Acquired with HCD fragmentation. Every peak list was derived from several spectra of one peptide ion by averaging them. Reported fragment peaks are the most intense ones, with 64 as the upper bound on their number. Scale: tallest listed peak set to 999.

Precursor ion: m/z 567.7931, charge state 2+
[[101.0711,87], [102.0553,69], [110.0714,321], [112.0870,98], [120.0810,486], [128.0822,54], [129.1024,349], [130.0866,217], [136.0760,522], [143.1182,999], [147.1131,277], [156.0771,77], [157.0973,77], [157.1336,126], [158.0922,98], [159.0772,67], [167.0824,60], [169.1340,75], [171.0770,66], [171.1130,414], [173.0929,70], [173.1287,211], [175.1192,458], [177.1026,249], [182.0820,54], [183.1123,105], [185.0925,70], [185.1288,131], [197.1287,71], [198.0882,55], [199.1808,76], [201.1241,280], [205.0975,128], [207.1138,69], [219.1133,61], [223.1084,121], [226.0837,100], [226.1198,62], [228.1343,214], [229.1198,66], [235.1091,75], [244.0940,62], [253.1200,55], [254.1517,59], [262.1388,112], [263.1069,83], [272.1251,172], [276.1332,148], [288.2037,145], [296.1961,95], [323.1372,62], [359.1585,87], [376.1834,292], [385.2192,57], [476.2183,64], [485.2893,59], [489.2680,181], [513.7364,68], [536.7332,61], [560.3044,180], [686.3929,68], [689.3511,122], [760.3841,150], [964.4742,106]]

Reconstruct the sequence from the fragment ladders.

Neutral precursor mass: 1133.572 Da, from m/z 567.7931 at charge 2+.

In the y series, reading runs from the C-terminus and begins at water plus a proton (19.018):
y1 147.1131: +128.0953 = K
y2 262.1388: +115.0257 = a gap consistent with D
y3 376.1834: +114.0446 = N
y4 489.2680: +113.0846 = L/I
y5 560.3044: +71.0364 = A
y6 689.3511: +129.0467 = E
y7 760.3841: +71.0330 = A
y9 964.4742: +204.0901 = maybe F + G; order not shown
Delta (MH+ - last y): 170.10 = maybe A + V, or G + L/I; order not shown

b series, read from the N-terminus, beginning at a proton (1.007):
b2 171.1130: +170.1057 = maybe A + V, or G + L/I; order not shown
b3 228.1343: +57.0213 = G

The complement of y 760.3841 lies 147.07 from b 228.1343: F

These singly charged ions give only part of the sequence: <170.1057>GFAEALN<115.0257>K. Any L could be I.

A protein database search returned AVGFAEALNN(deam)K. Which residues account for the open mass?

Gap 170.1057 -> AV (170.106)
Gap 115.0257 -> N(deam) (115.027)
Peptide mass: 1133.572 Da (calculated).

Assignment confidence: 98%
Identified fragments: 102.0553 [imm. E], 120.0810 [imm. F], 129.1024 [y1-H2O], 130.0866 [y1-NH3], 143.1182 [a2], 147.1131 [y1], 171.1130 [b2], 228.1343 [b3], 262.1388 [y2], 272.1251 [int(AEA)], 276.1332 [int(GFA)], 359.1585 [y3-NH3], 376.1834 [y3], 489.2680 [y4], 560.3044 [y5], 689.3511 [y6], 760.3841 [y7], 964.4742 [y9]